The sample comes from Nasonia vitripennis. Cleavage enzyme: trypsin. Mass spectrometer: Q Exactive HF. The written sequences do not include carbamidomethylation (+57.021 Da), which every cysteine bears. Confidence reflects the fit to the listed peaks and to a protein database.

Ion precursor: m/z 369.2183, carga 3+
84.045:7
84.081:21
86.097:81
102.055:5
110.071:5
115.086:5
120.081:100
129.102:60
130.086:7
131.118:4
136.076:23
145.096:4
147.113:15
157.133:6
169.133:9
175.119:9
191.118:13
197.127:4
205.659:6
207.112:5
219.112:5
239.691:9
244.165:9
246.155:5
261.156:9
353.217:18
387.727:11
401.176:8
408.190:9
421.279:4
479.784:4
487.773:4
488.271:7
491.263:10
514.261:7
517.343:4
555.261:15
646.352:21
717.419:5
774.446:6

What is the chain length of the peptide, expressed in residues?
10 residues long.

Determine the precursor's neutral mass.
1104.633 Da, obtained as 3 × (m/z − 1.00728).

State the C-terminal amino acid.
Arginine, written R.

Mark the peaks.
175.119: y1 +R, 246.155: y2 +A, 774.446: y7, 387.727: y7^2, 479.784: y9^2 +AL, 219.112: b2 +FA, 646.352: b6, 191.118: a2, 84.045: immonium E-H2O, 84.081: immonium K-NH3, 86.097: immonium L/I, 102.055: immonium E, 120.081: immonium F

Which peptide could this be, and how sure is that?
FALKGETLAR (confidence 99%)

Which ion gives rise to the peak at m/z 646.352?
At m/z 646.352 the ion is b6, which denotes the first 6 residues (FALKGE), charge 1+.

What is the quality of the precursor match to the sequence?
Calculated m/z 369.2170 implies an error of +3.5 ppm.